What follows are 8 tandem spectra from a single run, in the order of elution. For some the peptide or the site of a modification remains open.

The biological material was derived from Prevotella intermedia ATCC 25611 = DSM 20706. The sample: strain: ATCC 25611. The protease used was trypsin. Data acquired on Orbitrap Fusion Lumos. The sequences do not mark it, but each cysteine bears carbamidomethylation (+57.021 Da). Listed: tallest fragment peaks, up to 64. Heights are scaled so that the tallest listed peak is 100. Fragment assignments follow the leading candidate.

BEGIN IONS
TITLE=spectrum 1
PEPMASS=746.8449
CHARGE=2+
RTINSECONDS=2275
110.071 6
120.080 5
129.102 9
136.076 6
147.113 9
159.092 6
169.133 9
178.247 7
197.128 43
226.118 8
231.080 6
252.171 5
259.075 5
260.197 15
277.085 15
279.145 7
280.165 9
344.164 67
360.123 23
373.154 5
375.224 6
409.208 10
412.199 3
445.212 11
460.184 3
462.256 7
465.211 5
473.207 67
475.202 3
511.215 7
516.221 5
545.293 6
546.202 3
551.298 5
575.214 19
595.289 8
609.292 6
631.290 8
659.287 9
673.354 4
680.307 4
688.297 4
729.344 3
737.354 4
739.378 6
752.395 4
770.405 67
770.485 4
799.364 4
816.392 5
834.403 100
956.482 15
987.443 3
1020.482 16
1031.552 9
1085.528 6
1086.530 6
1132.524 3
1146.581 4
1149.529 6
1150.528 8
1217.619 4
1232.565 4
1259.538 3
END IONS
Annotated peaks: 834.40: y(7); 344.16: b(3); 473.21: b(4); 770.41: y(7)-64; 575.21: int(PQM[Oxidation]SD); 1020.48: y(8); 260.20: y(2); 956.48: y(8)-64; 445.21: a(4); 147.11: y(1); 129.10: y(1)-18; 659.29: b(5); 1150.53: y(9) isotope; 226.12: int(PQ); 631.29: a(5); 462.26: y(4); 1149.53: y(9); 609.29: y(5); 159.09: immonium W; 1086.53: y(9)-64 isotope; 1085.53: y(9)-64; 545.29: y(5)-64; 375.22: y(3); 373.15: int(PQM[Oxidation]); 816.39: y(7)-18; 673.35: y(6)-64; 737.35: y(6); 688.30: int(PQM[Oxidation]SDL); 412.20: int(WPQ); 460.18: int(PQM[Oxidation]S)
Peptide candidates:
* [Acetyl]-LGMEWPQM[Oxidation]SDLK - highly likely

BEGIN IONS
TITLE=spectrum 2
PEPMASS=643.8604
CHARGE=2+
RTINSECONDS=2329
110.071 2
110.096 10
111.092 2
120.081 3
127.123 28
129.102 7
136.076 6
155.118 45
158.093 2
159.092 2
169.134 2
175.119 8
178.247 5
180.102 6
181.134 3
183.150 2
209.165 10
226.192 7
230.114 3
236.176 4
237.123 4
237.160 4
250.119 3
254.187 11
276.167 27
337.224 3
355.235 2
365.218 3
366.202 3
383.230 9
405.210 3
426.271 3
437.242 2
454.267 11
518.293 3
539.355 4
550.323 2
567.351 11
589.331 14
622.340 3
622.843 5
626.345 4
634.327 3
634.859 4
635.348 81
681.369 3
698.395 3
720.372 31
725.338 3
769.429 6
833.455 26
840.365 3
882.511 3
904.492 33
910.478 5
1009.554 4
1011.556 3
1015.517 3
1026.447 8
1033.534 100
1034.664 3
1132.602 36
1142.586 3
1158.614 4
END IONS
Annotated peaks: 1033.53: y(9); 635.35: parent-17^2+; 155.12: b(1); 1132.60: y(10); 904.49: y(8); 720.37: y(6); 127.12: a(1); 276.17: y(2); 833.46: y(7); 589.33: y(5); 454.27: b(4); 254.19: b(2); 567.35: b(5); 383.23: b(3); 175.12: y(1); 226.19: a(2); 769.43: b(7); 539.36: a(5); 237.16: b(2)-17; 634.86: parent-18^2+; 236.18: b(2)-18; 518.29: y(4); 681.37: b(6)-17; 1015.52: y(9)-18; 1011.56: b(9); 698.40: b(6); 365.22: b(3)-18; 366.20: b(3)-17; 882.51: b(8); 426.27: a(4); 405.21: y(3); 550.32: b(5)-17; 355.24: a(3); 158.09: y(1)-17; 437.24: b(4)-17
Peptide candidates:
* [Delta:H(2)C(2)]-KVEAIMAIETR - highly likely

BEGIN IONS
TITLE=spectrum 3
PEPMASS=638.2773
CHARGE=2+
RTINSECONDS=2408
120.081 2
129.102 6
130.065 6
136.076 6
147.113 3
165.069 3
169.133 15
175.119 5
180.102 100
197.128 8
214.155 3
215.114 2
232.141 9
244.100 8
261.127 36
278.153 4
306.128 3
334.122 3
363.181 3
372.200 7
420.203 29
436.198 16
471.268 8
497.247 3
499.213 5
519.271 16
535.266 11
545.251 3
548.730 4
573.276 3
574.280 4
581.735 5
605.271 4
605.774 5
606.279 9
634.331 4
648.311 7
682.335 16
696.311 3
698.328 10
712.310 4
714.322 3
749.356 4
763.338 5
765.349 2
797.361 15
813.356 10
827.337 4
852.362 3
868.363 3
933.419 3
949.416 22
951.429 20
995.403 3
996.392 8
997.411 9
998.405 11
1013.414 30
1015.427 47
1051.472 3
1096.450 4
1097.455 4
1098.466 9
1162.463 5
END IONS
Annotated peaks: 1015.43: y(8); 261.13: b(2); 420.20: y(4); 682.34: y(6); 519.27: y(5); 797.36: y(7); 998.41: y(8)-17; 606.28: parent-64^2+; 1098.47: y(9)-64; 232.14: y(2); 197.13: b(2)-64; 136.08: immonium Y; 175.12: y(1); 1162.46: y(9); 581.74: y(9)^2+; 499.21: y(8)-18^2+; 363.18: y(3); 215.11: y(2)-17
Peptide candidates:
* IM[Oxidation]W[Dioxidation]DYVGMGR - highly likely

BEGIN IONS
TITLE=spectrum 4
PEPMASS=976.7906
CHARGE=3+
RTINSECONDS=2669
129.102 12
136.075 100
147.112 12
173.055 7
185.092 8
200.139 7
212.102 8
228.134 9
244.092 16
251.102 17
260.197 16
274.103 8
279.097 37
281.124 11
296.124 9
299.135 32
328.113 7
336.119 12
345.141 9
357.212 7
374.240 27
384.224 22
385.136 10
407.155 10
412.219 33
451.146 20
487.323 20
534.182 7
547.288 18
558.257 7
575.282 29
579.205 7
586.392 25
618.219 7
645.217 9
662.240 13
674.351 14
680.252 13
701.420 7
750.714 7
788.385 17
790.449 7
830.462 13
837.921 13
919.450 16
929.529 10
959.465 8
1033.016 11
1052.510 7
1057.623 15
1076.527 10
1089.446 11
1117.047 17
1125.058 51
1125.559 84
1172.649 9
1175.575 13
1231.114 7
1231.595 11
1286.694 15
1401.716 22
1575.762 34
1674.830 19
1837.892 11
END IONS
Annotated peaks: nothing assigned
Peptide candidates: none found

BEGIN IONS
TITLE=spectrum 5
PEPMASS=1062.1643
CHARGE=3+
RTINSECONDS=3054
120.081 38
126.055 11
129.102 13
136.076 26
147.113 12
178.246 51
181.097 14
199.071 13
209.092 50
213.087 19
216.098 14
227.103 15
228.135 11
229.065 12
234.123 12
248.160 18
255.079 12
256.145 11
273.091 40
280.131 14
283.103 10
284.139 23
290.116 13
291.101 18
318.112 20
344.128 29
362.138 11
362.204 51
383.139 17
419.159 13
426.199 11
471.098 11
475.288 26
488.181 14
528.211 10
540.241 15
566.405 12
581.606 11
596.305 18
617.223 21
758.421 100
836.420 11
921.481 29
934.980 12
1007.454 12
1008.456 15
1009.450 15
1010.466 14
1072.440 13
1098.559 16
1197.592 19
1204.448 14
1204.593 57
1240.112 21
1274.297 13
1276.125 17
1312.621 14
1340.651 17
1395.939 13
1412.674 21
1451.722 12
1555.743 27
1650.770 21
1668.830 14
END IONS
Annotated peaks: 758.42: y(6); 1204.59: y(20)^2+; 362.20: y(3); 273.09: b(2)-18; 120.08: immonium F; 344.13: b(3)-18; 921.48: y(7); 1555.74: y(12); 475.29: y(4); 136.08: immonium Y; 284.14: int(PW); 617.22: b(6)-18; 1240.11: y(21)^2+; 213.09: int(PD); 1197.59: y(9); 291.10: b(2); 248.16: y(2); 1098.56: y(18)^2+; 540.24: int(PDVNN); 227.10: b(2)-64; 488.18: b(5)-18; 1312.62: y(10); 216.10: int(NT); 1668.83: y(13); 419.16: b(4); 129.10: y(1)-18; 147.11: y(1); 934.98: y(15)^2+; 362.14: b(3); 228.14: int(IN); 256.15: int(PW-28); 426.20: int(PDVN)
Peptide candidates:
* [Acetyl]-M[Oxidation]TAGSEAAPDVNNSLIKDDFEYPWINTK - highly likely

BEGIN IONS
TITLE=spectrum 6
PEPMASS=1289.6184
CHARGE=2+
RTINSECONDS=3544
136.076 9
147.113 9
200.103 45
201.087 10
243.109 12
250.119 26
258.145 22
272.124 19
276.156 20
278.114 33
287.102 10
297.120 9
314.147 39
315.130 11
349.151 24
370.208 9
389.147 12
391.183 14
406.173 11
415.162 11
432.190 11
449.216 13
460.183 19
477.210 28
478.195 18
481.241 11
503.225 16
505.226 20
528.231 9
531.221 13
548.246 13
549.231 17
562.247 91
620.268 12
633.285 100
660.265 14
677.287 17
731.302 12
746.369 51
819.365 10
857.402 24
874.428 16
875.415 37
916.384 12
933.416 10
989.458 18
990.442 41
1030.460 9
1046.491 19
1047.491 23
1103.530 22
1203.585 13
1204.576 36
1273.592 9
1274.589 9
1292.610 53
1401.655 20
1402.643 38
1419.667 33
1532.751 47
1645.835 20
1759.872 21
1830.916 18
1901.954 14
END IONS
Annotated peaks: 633.29: y(6); 562.25: y(5); 746.37: y(7); 1532.75: y(14); 200.10: b(2); 990.44: y(9); 314.15: b(3); 1402.64: y(13)-17; 875.42: y(8); 1204.58: y(11); 1419.67: y(13); 278.11: int(NY); 477.21: b(4); 250.12: int(NY-28); 349.15: int(NYA); 857.40: y(8)-18; 1047.49: b(10) isotope; 1103.53: y(10); 258.15: y(2)-18; 1759.87: y(16); 1401.66: y(13)-18; 505.23: y(4); 276.16: y(2); 1645.84: y(15); 460.18: b(4)-17; 1046.49: b(10); 272.12: int(AEA); 1830.92: y(17); 478.20: int(NYAE); 677.29: b(6); 391.18: y(3); 1901.95: y(18); 660.27: b(6)-17; 449.22: a(4); 548.25: b(5); 531.22: b(5)-17; 916.38: b(9)-17; 731.30: b(7)-17; 243.11: int(QN); 406.17: int(QNY); 287.10: int(GND); 819.37: b(8); 201.09: int(AE); 933.42: b(9); 297.12: b(3)-17; 370.21: int(AANL); 1273.59: y(12)-18; 1274.59: y(12)-17; 147.11: y(1); 136.08: immonium Y
Peptide candidates:
* AQNYAEAANLLQSTLDQ[Deamidated]LAGNDEK - highly likely

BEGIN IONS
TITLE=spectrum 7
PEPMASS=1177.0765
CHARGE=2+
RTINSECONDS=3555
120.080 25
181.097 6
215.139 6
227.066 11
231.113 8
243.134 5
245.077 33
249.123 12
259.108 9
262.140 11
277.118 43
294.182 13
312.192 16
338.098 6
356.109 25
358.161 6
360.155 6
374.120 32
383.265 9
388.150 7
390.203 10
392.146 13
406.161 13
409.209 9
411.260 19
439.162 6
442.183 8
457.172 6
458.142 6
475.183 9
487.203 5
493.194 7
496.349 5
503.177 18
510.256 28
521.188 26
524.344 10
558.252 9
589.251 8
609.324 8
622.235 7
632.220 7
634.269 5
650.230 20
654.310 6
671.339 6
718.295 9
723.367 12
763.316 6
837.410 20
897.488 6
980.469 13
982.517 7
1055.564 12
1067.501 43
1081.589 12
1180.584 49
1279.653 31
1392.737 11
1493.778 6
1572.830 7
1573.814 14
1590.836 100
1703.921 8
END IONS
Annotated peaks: 1590.84: y(14); 1180.58: y(10); 277.12: int(EF); 1067.50: y(9); 245.08: b(2); 374.12: b(3); 1279.65: y(11); 510.26: y(4); 521.19: b(4); 120.08: immonium F; 356.11: b(3)-18; 837.41: y(7); 650.23: b(5); 411.26: int(PTLV); 503.18: b(4)-18; 312.19: int(LPT); 1573.81: y(14)-17; 406.16: int(EFE); 294.18: int(LPT-18); 980.47: y(8); 392.15: int(DEF); 723.37: y(6); 249.12: int(TF); 227.07: b(2)-18; 262.14: y(2); 1392.74: y(12); 390.20: int(FEL); 524.34: int(PTLVL); 259.11: int(EF-18); 409.21: y(3); 231.11: int(TF-18); 1703.92: y(15); 609.32: y(5); 388.15: int(EFE-18); 622.24: a(5); 493.19: a(4); 1572.83: y(14)-18; 632.22: b(5)-18; 215.14: int(TL); 1493.78: y(13); 763.32: b(6); 243.13: int(EL)
Peptide candidates:
* EDEFELPTLVLSE[Methyl]NNVTFDK - highly likely

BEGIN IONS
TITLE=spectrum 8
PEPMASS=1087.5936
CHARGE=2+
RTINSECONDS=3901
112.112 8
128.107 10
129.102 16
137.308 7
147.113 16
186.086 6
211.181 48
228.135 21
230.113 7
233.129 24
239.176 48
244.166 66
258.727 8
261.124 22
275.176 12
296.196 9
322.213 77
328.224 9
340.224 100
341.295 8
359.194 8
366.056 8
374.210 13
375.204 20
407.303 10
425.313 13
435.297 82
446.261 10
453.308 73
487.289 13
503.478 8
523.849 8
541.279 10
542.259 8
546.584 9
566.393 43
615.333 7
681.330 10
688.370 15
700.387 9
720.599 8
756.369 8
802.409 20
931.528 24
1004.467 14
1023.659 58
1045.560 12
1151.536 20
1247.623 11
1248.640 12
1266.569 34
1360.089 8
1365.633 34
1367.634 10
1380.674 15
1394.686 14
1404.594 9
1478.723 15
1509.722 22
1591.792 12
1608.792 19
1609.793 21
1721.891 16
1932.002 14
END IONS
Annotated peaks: 340.22: b(3); 435.30: b(4)-18; 322.21: b(3)-18; 453.31: b(4); 244.17: y(2); 239.18: b(2); 211.18: a(2); 566.39: b(5); 931.53: y(8); 1509.72: y(13); 1609.79: y(14) isotope; 1608.79: y(14); 1721.89: y(15); 147.11: y(1); 129.10: y(1)-18; 688.37: int(PFTVKD); 1394.69: y(12); 425.31: a(4); 487.29: y(4); 1045.56: y(9); 1247.62: y(11); 328.22: int(LTI); 359.19: y(3)
Peptide candidates:
* [Delta:H(2)C(2)]-VLTILVDFSDNPFTVKDPK - highly likely